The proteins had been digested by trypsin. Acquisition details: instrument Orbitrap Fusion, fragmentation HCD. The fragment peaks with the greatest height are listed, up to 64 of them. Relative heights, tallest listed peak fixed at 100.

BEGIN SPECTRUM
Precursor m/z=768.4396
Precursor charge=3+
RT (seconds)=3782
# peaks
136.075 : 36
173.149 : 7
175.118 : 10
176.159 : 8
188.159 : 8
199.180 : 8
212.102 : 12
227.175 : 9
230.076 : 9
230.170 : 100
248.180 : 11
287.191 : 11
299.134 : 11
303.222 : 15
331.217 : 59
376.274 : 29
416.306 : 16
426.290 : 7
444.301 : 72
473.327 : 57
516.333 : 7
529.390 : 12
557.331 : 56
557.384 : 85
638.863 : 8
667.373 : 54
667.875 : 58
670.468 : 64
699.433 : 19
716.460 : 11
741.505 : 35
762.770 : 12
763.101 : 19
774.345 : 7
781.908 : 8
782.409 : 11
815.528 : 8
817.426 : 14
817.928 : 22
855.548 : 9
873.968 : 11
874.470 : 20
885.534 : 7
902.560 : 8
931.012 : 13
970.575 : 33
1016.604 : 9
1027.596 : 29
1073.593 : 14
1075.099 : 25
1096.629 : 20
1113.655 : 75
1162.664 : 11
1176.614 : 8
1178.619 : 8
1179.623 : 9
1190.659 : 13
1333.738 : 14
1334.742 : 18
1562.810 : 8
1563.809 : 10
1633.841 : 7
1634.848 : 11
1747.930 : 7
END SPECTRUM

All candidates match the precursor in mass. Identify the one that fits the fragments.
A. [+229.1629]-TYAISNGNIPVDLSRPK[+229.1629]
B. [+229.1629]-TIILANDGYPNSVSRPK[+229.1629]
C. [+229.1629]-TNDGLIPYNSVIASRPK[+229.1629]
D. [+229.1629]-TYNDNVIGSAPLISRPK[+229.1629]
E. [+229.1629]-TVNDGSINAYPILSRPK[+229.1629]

B
Matched b and y fragment ions: 4 for A, 25 for B, 4 for C, 4 for D and 4 for E.

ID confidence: 99%
Annotation:
136.075  imm. Y
199.180  internal II-CO
212.102  internal PN
227.175  internal II
230.076  internal ND
230.170  intact tag
299.134  internal PNS
303.222  a1
331.217  b1
376.274  y1
416.306  a2
426.290  b2-H2O
444.301  b2
473.327  y2
529.390  a3
557.331  y8++
557.384  b3
638.863  y9++
667.373  y10++
667.875  y10++ isotope
670.468  b4
699.433  y4-NH3
716.460  y4
741.505  b5
762.770  prec-NH3+++
763.101  prec-NH3+++ isotope
781.908  y12++
782.409  y12++ isotope
815.528  y5
817.426  y13++
817.928  y13++ isotope
855.548  b6
873.968  y14++
874.470  y14++ isotope
885.534  y6-NH3
902.560  y6
970.575  b7
1016.604  y7
1027.596  b8
1096.629  y8-NH3
1113.655  y8
1162.664  a9
1190.659  b9
1333.738  y10
1334.742  y10 isotope
1562.810  y12
1563.809  y12 isotope
1633.841  y13
1634.848  y13 isotope